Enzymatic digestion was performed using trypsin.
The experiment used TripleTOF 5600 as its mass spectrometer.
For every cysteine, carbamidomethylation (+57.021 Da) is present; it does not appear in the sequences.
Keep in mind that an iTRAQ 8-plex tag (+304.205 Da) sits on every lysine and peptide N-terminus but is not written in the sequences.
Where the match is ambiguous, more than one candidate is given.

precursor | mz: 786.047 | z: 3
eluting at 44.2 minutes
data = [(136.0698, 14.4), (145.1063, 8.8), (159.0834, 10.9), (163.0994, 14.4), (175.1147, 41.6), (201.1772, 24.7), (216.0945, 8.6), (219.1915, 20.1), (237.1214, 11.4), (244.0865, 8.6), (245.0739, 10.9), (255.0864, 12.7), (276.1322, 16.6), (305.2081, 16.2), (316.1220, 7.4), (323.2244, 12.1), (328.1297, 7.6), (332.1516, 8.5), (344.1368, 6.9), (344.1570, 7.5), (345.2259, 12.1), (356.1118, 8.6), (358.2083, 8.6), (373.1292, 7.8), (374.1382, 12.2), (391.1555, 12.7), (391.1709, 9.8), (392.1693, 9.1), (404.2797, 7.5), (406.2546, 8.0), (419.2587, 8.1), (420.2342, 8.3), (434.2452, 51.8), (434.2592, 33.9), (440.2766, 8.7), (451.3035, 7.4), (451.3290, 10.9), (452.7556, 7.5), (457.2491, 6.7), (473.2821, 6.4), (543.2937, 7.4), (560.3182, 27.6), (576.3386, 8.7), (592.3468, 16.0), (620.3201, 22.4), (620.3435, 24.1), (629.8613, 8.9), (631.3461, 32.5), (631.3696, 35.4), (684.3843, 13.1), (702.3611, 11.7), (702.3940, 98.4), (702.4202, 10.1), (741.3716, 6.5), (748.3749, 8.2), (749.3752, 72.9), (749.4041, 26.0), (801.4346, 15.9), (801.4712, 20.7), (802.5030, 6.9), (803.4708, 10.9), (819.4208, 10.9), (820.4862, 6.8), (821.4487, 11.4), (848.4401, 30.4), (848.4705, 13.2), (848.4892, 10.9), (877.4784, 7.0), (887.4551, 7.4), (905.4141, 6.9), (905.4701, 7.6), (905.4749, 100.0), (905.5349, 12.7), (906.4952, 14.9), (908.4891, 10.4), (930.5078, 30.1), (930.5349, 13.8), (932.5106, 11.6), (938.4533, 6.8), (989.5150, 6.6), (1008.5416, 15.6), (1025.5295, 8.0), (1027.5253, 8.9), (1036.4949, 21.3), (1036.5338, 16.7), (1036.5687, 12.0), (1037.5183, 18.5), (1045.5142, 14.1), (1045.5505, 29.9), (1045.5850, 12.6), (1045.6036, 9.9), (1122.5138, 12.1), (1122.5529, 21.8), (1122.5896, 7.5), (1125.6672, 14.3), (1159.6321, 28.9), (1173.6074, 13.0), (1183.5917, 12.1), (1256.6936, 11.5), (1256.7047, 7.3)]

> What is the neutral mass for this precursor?
2355.119 Da. Working: subtract the proton mass 1.00728 from the m/z, then multiply by 3.

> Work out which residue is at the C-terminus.
The residue is arginine (R).

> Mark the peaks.
702.39 y_7
749.38 b_3
434.26 b_1
631.35 y_6
848.44 b_4
930.51 y_9
560.32 y_5
620.34 b_2
1036.49 b_6
801.47 y_8
592.35 a_2
1045.51 y_10
684.38 y_7-H2O
1173.61 y_11
345.23 y_3
1183.59 b_7
1027.53 y_10-H2O
406.25 a_1
905.47 b_5
344.16 int(ASQG)
887.46 b_5-H2O
543.29 y_5-NH3
877.48 a_5
457.25 y_9-NH3++
473.28 y_4

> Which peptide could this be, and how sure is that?
EWEVGMFQDEVAASQGIR
Assignment confidence: 99%

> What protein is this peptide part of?
indole-3-glycerol-phosphate synthase (Ahy_B02g061400, A0A445AKZ4), residues 71 to 88 (other genes whose proteins hold it: 3).